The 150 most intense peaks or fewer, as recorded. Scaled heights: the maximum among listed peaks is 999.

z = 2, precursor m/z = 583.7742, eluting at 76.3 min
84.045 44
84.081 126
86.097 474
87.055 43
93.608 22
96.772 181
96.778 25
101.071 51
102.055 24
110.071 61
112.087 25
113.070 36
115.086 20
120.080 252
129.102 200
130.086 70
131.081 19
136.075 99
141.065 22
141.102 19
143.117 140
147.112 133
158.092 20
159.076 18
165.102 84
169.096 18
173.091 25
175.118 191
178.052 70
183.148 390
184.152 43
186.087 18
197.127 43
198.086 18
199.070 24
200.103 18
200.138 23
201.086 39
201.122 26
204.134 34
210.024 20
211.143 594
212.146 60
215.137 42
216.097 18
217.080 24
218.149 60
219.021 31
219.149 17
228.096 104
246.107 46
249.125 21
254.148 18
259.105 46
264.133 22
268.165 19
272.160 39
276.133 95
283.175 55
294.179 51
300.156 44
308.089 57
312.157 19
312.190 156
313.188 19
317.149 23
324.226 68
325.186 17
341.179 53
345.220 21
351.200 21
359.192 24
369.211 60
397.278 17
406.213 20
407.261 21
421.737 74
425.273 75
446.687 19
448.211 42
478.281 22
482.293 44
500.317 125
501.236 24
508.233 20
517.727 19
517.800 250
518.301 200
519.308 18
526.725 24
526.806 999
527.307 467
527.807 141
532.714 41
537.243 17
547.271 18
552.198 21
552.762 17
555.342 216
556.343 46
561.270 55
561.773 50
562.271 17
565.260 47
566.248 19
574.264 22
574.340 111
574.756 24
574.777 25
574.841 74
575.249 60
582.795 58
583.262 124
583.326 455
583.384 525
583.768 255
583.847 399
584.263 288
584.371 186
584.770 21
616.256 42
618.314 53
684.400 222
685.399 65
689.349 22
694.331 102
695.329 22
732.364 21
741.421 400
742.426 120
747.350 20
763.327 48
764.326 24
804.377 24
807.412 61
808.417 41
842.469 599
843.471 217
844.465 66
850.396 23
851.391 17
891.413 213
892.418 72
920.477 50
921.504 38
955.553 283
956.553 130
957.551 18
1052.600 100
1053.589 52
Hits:
1. FQSDAAVSADR (very likely)
Modified residues: none; Formula: C48H75N15O19; Calculated monoisotopic mass: 1165.5364 Da; Mass error: -2.2 ppm; Observed mass: 1165.534 Da; Order not fixed by the main ion series: F1-Q2, S8-D10
Peak labels:
p++	583.768
imm(F)	120.080
y9+	891.413
y1+	175.118
b2+	276.133
y9+ 13C	892.418
p-NH3++	575.249
y6+	618.314
imm(Q)	101.071
b2-NH3+	259.105
imm(Q-NH3)	84.045
y4+	448.211
p-H2O++	574.777
imm(R-NH3)	112.087
y8+	804.377
y10-H2O++	501.236
y7+	689.349
y1-NH3+	158.092
y5+	547.271

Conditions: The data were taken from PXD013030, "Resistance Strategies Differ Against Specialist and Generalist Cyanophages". The sample: organism: Synechococcus; treatment: cyanophage infection. The protease used was trypsin. Instrument and fragmentation method: Q Exactive, HCD.